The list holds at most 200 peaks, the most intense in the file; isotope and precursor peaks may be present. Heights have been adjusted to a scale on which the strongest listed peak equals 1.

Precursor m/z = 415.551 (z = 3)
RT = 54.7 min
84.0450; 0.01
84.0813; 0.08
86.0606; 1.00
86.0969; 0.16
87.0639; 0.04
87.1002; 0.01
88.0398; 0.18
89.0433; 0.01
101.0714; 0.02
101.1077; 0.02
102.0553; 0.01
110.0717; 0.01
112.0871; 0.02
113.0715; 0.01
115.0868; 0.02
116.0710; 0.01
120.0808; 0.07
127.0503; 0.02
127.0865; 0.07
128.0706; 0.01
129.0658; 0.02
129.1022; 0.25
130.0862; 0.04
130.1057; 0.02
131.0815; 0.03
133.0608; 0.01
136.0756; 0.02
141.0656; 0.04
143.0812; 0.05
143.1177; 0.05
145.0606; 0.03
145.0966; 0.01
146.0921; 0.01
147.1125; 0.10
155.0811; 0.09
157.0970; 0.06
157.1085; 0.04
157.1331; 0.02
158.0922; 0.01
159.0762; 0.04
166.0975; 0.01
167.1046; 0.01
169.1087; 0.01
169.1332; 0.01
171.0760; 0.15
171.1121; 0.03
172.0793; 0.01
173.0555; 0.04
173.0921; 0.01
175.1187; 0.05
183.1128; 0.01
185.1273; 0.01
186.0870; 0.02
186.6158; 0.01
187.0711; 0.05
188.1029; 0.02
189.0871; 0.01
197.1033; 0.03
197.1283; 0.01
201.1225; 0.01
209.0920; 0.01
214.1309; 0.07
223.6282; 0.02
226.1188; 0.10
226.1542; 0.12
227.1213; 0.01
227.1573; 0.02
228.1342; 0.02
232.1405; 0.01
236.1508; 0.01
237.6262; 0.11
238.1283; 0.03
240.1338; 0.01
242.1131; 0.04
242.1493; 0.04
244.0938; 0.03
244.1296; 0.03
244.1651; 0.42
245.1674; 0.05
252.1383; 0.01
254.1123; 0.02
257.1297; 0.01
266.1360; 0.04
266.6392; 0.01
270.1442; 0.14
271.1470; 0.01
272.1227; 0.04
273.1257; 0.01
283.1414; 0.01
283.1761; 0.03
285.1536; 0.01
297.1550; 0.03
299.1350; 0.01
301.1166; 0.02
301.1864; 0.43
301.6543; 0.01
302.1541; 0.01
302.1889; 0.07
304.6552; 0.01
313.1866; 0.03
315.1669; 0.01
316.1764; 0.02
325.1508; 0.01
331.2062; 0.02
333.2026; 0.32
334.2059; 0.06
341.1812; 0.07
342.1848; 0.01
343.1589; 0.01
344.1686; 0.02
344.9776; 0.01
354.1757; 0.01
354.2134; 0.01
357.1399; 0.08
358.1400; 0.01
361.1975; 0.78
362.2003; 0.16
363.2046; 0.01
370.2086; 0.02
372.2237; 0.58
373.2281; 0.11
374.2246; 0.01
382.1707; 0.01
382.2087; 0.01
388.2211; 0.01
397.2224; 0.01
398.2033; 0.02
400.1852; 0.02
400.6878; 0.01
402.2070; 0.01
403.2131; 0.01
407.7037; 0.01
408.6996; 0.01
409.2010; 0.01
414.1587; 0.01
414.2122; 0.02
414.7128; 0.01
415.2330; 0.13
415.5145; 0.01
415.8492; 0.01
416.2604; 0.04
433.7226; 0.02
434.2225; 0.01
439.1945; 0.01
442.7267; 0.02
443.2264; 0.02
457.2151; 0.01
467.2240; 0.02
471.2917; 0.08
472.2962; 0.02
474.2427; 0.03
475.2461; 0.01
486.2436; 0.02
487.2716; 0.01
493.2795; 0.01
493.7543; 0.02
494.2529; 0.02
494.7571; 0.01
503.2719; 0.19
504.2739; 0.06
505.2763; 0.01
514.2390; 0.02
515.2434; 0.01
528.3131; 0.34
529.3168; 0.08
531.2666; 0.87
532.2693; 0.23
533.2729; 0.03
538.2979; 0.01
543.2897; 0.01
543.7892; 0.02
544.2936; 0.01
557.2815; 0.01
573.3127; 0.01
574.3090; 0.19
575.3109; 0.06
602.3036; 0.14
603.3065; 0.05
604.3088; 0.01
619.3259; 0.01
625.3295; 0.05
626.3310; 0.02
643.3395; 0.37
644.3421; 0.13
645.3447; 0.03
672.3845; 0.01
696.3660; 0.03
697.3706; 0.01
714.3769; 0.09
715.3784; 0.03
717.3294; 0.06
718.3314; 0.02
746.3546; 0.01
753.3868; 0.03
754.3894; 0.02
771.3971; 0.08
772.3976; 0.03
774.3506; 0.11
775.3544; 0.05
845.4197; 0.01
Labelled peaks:
m/z 84.0813: immonium K-NH3
m/z 88.0398: immonium D
m/z 89.0433: immonium D M+1
m/z 101.0714: internal AG-CO
m/z 101.1077: immonium K
m/z 112.0871: immonium R-NH3
m/z 120.0808: immonium F
m/z 127.0503: internal GS-H2O
m/z 127.0865: internal PG-CO
m/z 129.0658: internal AG
m/z 129.1022: y1-H2O
m/z 130.0862: y1-NH3
m/z 130.1057: y1-H2O M+1
m/z 143.1177: internal VA-CO
m/z 145.0606: internal GS
m/z 147.1125: y1
m/z 155.0811: internal PG
m/z 157.0970: internal GV
m/z 171.1121: internal VA
m/z 173.0555: internal DG
m/z 186.6158: y4(2+)
m/z 197.1033: b2-NH3
m/z 214.1309: b2
m/z 226.1188: internal AGP
m/z 226.1542: y2-H2O
m/z 227.1213: internal AGP M+1
m/z 227.1573: y2-H2O M+1
m/z 228.1342: internal GVA
m/z 236.1508: y5(2+)
m/z 242.1131: internal PGS
m/z 244.1651: y2
m/z 245.1674: y2 M+1
m/z 272.1227: internal DGV
m/z 273.1257: internal DGV M+1
m/z 283.1761: y3-H2O
m/z 285.1536: internal GVAG
m/z 301.1864: y3
m/z 301.6543: b6(2+)
m/z 302.1541: b6(2+) M+1
m/z 302.1889: y3 M+1
m/z 333.2026: a3
m/z 334.2059: a3 M+1
m/z 343.1589: internal DGVA
m/z 344.1686: b3-NH3
m/z 354.2134: y4-H2O
m/z 357.1399: internal PGSD
m/z 358.1400: internal PGSD M+1
m/z 361.1975: b3
m/z 362.2003: b3 M+1
m/z 363.2046: b3 M+2
m/z 372.2237: y4
m/z 373.2281: y4 M+1
m/z 414.1587: internal PGSDG
m/z 433.7226: y10-H2O(2+)
m/z 434.2225: y10-H2O(2+) M+1
m/z 442.7267: y10(2+)
m/z 443.2264: y10(2+) M+1
m/z 471.2917: y5
m/z 472.2962: y5 M+1
m/z 528.3131: y6
m/z 529.3168: y6 M+1
m/z 574.3090: a6
m/z 575.3109: a6 M+1
m/z 602.3036: b6
m/z 603.3065: b6 M+1
m/z 604.3088: b6 M+2
m/z 625.3295: y7-H2O
m/z 626.3310: y7-H2O M+1
m/z 643.3395: y7
m/z 644.3421: y7 M+1
m/z 645.3447: y7 M+2
m/z 717.3294: b7
m/z 718.3314: b7 M+1
m/z 746.3546: a8
m/z 774.3506: b8
m/z 775.3544: b8 M+1
Top candidate: RGFPGSDGVAGPK 99%
Mods: none
Order not fixed by the main ion series: R1-G2, P4-S6

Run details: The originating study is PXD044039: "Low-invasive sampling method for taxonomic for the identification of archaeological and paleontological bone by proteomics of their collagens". Experimental condition: material: bone. The digesting enzyme was trypsin. For these measurements the instrument was Q Exactive Plus.